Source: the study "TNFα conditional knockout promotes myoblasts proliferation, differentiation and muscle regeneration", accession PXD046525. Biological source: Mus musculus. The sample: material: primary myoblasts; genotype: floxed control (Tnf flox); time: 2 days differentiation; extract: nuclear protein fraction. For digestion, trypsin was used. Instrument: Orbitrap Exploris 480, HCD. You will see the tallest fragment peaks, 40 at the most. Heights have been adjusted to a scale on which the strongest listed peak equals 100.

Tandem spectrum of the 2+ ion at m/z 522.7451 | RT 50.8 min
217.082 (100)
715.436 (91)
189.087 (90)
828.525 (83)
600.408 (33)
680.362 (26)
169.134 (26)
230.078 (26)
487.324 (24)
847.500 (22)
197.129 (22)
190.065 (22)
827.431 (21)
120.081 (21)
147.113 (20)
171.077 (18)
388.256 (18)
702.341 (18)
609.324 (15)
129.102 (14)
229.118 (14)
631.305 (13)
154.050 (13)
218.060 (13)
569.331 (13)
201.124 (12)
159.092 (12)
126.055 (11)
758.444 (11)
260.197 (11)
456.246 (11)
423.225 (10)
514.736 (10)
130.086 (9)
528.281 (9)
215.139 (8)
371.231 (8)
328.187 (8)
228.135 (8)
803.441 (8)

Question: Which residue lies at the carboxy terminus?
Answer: Residue: lysine (K).

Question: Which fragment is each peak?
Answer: {"y1": 147.113, "y3": 423.225, "y5": 609.324, "y6": 680.362, "y7": 827.431, "b2": 218.060, "y1-H2O": 129.102, "y1-NH3": 130.086, "a2": 190.065, "immonium F": 120.081}

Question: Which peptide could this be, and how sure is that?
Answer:
  NCFASVFEK: 99%

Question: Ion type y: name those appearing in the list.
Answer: y1, y3, y5, y6 and y7.

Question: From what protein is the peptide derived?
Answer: Actin-related protein 2/3 complex subunit 2 (Arpc2, Q9CVB6), residues 119 to 127.

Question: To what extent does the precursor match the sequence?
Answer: By calculation the m/z is 522.7446, which means an error of +1.0 ppm.